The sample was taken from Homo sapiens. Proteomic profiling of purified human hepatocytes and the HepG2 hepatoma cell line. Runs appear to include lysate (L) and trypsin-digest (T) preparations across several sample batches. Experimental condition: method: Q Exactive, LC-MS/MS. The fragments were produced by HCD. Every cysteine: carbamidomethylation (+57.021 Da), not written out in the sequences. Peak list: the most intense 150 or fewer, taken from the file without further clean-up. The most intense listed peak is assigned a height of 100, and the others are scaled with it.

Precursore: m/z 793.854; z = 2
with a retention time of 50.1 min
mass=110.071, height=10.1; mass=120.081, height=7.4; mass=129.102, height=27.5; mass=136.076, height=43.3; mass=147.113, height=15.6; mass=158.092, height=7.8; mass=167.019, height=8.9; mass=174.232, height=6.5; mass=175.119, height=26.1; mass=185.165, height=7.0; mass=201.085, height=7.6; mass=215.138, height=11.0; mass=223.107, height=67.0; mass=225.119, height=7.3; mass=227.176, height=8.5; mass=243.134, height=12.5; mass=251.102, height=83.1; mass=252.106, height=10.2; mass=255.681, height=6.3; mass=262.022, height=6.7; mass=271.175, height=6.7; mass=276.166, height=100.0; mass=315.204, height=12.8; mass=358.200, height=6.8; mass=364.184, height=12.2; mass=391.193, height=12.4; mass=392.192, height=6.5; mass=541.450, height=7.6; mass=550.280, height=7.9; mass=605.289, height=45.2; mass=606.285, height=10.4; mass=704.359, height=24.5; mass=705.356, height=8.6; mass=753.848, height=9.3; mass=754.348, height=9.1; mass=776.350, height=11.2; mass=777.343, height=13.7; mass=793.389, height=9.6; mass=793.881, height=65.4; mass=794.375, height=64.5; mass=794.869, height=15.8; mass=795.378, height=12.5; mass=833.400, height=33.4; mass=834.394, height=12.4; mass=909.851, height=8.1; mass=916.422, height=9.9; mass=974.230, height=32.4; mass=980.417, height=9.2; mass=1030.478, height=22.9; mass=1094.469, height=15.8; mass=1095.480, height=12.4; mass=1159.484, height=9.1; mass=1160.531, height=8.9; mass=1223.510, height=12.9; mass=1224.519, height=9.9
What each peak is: 175.12 y1, 276.17 y2, 391.19 y3, 605.29 y5, 704.36 y6, 833.40 y7, 1094.47 y9, 1223.51 y10, 251.10 b2, 364.18 b3, 158.09 y1-NH3, 1030.48 y9-CH4SO, 223.11 a2, 215.14 int. LE-CO, 243.13 int. LE, 136.08 imm(Y), 252.11 b2 isotope, 392.19 y3 isotope, 705.36 y6 isotope, 1095.48 y9 isotope, 1224.52 y10 isotope
Assignment: SYLENM(ox)EVDVDTR
How sure: firm
PTMs: oxidation on M6
Formula: C65H103N17O27S
Intensity explained: 55%
Bonds covered: 9 of 12
Protein match: Glutamate--cysteine ligase catalytic subunit (GCLC, P48506)
Residues: 540-552
Protein's organism: Homo sapiens
Neutral mass: 1585.693 Da
Order not shown by the fragments: S1-Y2, N5-M6, D9-V10